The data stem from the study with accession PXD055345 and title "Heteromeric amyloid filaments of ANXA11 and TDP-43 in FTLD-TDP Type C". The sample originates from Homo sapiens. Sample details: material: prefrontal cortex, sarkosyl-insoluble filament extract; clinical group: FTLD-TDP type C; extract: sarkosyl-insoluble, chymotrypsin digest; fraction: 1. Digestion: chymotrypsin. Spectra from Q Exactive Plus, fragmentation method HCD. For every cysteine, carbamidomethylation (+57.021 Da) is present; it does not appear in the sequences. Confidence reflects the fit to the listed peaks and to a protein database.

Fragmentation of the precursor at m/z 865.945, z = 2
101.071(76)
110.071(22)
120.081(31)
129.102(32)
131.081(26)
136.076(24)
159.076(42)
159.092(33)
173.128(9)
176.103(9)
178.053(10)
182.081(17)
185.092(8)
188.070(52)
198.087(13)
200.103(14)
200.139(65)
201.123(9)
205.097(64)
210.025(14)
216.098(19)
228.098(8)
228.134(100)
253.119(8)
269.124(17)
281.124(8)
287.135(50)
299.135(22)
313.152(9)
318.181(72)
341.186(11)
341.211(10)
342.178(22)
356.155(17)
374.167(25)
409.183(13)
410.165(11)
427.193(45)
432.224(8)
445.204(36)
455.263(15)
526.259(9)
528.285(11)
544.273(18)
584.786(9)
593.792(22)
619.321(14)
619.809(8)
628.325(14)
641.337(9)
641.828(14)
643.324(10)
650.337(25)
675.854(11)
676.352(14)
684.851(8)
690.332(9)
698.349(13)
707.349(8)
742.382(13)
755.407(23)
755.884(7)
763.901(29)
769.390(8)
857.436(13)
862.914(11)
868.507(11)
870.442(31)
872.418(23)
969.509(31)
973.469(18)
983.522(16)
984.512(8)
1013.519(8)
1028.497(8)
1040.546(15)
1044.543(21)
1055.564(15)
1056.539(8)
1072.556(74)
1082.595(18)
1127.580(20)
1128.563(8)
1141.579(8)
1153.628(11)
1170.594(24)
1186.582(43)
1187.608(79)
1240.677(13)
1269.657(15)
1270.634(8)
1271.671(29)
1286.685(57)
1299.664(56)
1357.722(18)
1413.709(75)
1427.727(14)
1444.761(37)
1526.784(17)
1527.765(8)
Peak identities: 101.071 is imm(Q) | 131.081 is a2+ | 159.076 is b2+ | 159.092 is imm(W) | 173.128 is internal TV-CO | 198.087 is internal QS-H2O | 200.103 is internal AQ | 200.139 is internal NL-CO | 201.123 is internal TV | 205.097 is y1+ | 216.098 is internal QS | 228.134 is internal NL | 269.124 is b3-H2O+ | 287.135 is b3+ | 318.181 is y2+ | 342.178 is internal NLN | 356.155 is b4-H2O+ | 374.167 is b4+ | 427.193 is b5-H2O+ | 432.224 is y3+ | 445.204 is b5+ | 455.263 is internal NLNL | 526.259 is b6-H2O+ | 528.285 is y4-NH3+ | 544.273 is b6+ | 584.786 is b12-H2O++ | 593.792 is b12++ | 641.337 is b13-H2O++ | 641.828 is b13-NH3++ | 650.337 is b13++ | 698.349 is b14-H2O++ | 763.901 is b15++ | 857.436 is parent-NH3++ | 872.418 is b9+ | 973.469 is b10+ | 1055.564 is y9-NH3+ | 1170.594 is y10-NH3+ | 1186.582 is b12+ | 1187.608 is y10+ | 1269.657 is y11-NH3+ | 1271.671 is a13+ | 1286.685 is y11+ | 1299.664 is b13+ | 1357.722 is y12+ | 1413.709 is b14+ | 1427.727 is y13-NH3+ | 1444.761 is y13+ | 1526.784 is b15+
Sequence: SAQSAVDGRTVNLNLW [99%]
Monoisotopic mass: 1729.8747 Da | Matched intensity: 65% | Backbone bonds with an ion: 11 of 15 | Protein's organism: Homo sapiens